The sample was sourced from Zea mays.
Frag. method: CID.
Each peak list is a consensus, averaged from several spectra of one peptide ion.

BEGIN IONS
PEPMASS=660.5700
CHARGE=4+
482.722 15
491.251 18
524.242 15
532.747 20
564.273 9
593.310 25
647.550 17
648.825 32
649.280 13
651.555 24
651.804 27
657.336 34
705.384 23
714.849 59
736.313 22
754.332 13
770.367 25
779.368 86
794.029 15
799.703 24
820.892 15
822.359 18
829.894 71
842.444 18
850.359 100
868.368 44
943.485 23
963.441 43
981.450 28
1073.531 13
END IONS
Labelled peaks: 491.251 (y4), 705.384 (y6 +TI), 842.444 (y7 +H), 943.485 (y8 +T), 593.310 (y10²⁺ +LE), 657.336 (y11²⁺ +Q), 714.849 (y12²⁺ +D), 779.368 (y13²⁺ +E), 829.894 (y14²⁺ +T), 799.703 (y21³⁺), 754.332 (b7), 868.368 (b8 +N), 981.450 (b9 +L), 648.825 (y11-NH3²⁺), 770.367 (y13-H2O²⁺), 820.892 (y14-H2O²⁺), 649.280 (b6-H2O), 736.313 (b7-H2O), 850.359 (b8-H2O), 963.441 (b9-H2O), 482.722 (b9-NH3²⁺), 532.747 (b10-H2O²⁺)
Peptide candidates:
* ELETHGSNLTEDQLETHTISAWK: 99%
Modified residues: none
Calculated mass: 2638.2511 Da
Intensity explained: 85%
Backbone bonds with an ion: 12 of 22
Residues whose order the peaks leave open: E1-L2, E3-S7, L14-E15, T18-I19, S20-K23